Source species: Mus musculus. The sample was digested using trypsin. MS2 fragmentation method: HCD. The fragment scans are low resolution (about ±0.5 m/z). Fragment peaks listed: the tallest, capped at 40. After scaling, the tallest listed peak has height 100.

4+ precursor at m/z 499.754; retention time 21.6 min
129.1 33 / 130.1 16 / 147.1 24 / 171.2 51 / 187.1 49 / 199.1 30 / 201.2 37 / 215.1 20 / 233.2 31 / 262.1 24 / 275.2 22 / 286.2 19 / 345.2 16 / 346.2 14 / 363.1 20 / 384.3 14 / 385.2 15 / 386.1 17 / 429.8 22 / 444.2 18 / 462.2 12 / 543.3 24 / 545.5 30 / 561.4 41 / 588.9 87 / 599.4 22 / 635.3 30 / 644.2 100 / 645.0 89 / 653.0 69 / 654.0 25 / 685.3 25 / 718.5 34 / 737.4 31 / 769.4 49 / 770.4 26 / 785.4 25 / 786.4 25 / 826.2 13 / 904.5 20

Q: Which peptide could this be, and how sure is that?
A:
1. VVFNTMQSGQWGKEEKK 99%

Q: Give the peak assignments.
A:
147.1,y1
275.2,y2
904.5,y7
345.2,y8³⁺
545.5,y9²⁺
588.9,y10²⁺
653.0,y11²⁺
826.2,y14²⁺
199.1,b2
561.4,b5
129.1,y1-H2O
543.3,b5-H2O
171.2,a2
718.5,y6 or y12²⁺